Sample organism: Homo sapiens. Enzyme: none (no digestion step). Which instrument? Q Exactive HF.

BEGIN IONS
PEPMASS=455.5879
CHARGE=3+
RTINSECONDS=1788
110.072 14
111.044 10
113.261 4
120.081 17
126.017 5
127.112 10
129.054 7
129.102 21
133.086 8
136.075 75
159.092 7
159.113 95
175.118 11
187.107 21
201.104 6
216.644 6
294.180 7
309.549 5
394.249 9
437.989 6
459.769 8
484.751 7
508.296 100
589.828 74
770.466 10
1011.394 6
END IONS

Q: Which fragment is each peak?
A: 175.12 is y1, 394.25 is y6(2+), 459.77 is y7(2+), 508.30 is y8(2+), 589.83 is y9(2+), 187.11 is b2, 770.47 is y6-17, 159.11 is a2, 120.08 is imm(F), 136.08 is imm(Y)

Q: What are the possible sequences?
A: SVYPMPRVIFR, probability 99%

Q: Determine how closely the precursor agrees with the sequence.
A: With a calculated m/z of 455.5884, the error comes to -1.2 ppm.

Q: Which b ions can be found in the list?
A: b2.

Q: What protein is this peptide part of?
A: Nuclear cap-binding protein subunit 1 (NCBP1, Q09161), residues 280 to 290.

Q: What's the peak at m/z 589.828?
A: m/z 589.828 corresponds to y9(2+), i.e. the last 9 residues (YPMPRVIFR), charge 2+.